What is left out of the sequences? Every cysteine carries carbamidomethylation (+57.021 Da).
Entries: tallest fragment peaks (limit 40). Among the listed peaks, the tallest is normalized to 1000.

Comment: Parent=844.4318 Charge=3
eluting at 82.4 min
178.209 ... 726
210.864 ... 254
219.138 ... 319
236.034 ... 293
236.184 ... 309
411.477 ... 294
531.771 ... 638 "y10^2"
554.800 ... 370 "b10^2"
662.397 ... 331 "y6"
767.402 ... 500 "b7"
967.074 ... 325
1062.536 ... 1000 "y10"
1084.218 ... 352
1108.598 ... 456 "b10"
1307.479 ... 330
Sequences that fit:
  EVRPDAVILDVMMPGMDGFGLLR (prob. 60%)
  anything else (prob. 40%)

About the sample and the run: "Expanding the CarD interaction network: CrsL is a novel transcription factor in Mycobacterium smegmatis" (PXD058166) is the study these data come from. Organism(s): Mycolicibacterium smegmatis. Sample details: material: cells; genotype: ApeB-FLAG; treatment: anhydrotetracycline induction; dose: 10 ng/mL anhydrotetracycline; time: stationary phase (24 h); medium: Middlebrook 7H9 with 0.2% glycerol and 0.05% Tween 80; extract: anti-FLAG immunoprecipitation eluate. Digestion protease: trypsin. For these measurements the instrument was Orbitrap Fusion Lumos and fragmentation was done by HCD.